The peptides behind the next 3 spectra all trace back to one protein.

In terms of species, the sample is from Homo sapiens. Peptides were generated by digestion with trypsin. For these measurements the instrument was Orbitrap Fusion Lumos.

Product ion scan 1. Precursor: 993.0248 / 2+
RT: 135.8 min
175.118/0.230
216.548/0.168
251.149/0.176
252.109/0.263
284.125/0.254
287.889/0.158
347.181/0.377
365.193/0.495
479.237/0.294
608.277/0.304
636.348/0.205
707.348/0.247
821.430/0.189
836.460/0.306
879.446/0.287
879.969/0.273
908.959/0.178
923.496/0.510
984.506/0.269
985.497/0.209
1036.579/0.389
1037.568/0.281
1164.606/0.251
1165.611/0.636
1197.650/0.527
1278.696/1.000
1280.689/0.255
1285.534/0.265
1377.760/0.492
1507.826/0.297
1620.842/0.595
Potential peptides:
1. NLHNEVLEISSLFINSR - near certain, 99%
Peaks accounted for: 175.118 y1; 251.149 internal LH; 252.109 internal HN; 347.181 b3-H2O; 365.193 b3; 479.237 b4; 608.277 b5; 636.348 y5; 707.348 b6; 836.460 y7; 879.446 y15^2; 923.496 y8; 984.506 p-NH3^2; 1036.579 y9; 1165.611 y10; 1278.696 y11; 1377.760 y12; 1620.842 y14

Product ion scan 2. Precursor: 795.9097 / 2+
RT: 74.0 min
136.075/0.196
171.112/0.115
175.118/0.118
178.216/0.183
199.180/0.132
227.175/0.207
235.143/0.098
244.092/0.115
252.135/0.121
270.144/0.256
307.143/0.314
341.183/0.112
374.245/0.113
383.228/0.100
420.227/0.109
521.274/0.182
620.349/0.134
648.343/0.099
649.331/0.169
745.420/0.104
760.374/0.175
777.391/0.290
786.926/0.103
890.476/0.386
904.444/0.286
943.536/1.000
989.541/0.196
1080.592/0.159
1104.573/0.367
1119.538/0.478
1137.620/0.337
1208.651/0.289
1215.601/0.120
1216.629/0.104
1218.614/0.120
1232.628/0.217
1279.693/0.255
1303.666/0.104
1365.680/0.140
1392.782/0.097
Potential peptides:
1. VSTAQDVIQQTLC[Carbamidomethyl]K - near certain, 99%
Peaks accounted for: 270.144 b3-H2O; 307.143 y2; 341.183 b4-H2O; 420.227 y3; 521.274 y4; 649.331 y5; 777.391 y6; 890.476 y7; 989.541 y8; 1104.573 y9; 1215.601 y10-NH3; 1232.628 y10; 1303.666 y11
Probably mixed in: TPIAAGHPSMNLLLR (2+, m/z 795.94): 175.118 y1; 383.228 b4; 648.343 b7; 943.536 y8; 1080.592 y9; 1137.620 y10; 1208.651 y11; 1279.693 y12; 1392.782 y13

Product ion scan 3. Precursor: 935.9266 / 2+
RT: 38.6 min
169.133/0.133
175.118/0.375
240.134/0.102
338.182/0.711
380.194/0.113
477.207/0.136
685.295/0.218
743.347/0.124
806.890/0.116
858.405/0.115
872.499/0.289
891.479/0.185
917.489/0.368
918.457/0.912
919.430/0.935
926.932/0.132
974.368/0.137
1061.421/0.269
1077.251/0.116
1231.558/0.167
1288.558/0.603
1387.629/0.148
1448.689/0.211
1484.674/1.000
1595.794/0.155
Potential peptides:
1. EEKPVGGLSSSDTMDYR - near certain, 99%
Peaks accounted for: 175.118 y1; 338.182 y2; 685.295 y5; 806.890 y15^2; 926.932 p-H2O^2; 1061.421 y9; 1288.558 y12; 1387.629 y13; 1484.674 y14

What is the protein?
1-phosphatidylinositol 4,5-bisphosphate phosphodiesterase epsilon-1 (PLCE1, Q9P212).